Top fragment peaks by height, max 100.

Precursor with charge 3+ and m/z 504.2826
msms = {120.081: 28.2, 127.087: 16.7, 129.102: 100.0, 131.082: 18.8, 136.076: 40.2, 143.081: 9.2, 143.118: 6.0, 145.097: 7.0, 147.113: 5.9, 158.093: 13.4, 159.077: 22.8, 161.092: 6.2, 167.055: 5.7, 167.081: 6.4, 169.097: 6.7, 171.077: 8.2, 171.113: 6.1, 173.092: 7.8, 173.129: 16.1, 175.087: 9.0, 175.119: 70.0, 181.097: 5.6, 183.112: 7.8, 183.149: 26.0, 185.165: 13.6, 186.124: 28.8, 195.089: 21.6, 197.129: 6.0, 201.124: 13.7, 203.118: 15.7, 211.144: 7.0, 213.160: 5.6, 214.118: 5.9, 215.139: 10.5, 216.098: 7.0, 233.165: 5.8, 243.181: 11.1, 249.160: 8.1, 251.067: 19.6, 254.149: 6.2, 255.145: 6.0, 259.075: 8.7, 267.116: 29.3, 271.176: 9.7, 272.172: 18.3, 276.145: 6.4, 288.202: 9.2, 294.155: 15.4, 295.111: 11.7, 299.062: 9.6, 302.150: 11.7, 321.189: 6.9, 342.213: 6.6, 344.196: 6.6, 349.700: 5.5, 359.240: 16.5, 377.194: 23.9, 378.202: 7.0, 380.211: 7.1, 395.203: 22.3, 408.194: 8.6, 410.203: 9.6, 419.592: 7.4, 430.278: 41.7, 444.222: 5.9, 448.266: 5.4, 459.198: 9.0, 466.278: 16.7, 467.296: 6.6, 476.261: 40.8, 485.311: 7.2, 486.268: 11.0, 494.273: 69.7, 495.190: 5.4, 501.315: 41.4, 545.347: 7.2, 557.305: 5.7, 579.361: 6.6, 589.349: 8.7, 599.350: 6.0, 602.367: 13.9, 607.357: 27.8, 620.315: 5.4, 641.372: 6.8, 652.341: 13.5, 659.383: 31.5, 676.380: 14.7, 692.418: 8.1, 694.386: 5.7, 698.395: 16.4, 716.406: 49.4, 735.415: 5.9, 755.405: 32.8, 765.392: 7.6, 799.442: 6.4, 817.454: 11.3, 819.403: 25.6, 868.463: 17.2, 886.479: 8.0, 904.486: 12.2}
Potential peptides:
1. HGVTVLSTGGTAAALR (near certain, 99%)
Mods: none | Precursor mass error: -0.2 ppm | Share of listed intensity explained: 52% | Cleavages seen: 14 of 15 | Precursor neutral mass: 1509.826 Da | Order not fixed by the main ion series: H1-G2
Identified fragments:
y1 +R: 175.119
y2 +L: 288.202
y3 +A: 359.240
y4 +A: 430.278
y5 +A: 501.315
y6 +T: 602.367
y7 +G: 659.383
y8 +G: 716.406
y9 +T: 817.454
y10 +S: 904.486
b2 +HG: 195.089
b3 +V: 294.155
b4 +T: 395.203
b5 +V: 494.273
b6 +L: 607.357
b7 +S: 694.386
y1-NH3: 158.093
y2-NH3: 271.176
y3-NH3: 342.213
y7-H2O: 641.372
y7-H2O^2: 321.189
y8-H2O: 698.395
y8-H2O^2: 349.700
y9-H2O: 799.442
y10-H2O: 886.479
b3-H2O: 276.145
b4-H2O: 377.194
b5-H2O: 476.261
b6-H2O: 589.349
b7-H2O: 676.380
a5: 466.278
a6: 579.361
internal TG-CO: 131.082
internal AA: 143.081
internal TA-CO: 145.097
internal TG: 159.077
internal TA: 173.092
internal VT-CO: 173.129
internal VT-H2O: 183.112
internal VL-CO: 185.165
internal VT: 201.124
internal VL: 213.160
internal AAA: 214.118
internal TGG: 216.098

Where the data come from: Peptides were produced with trypsin as the protease.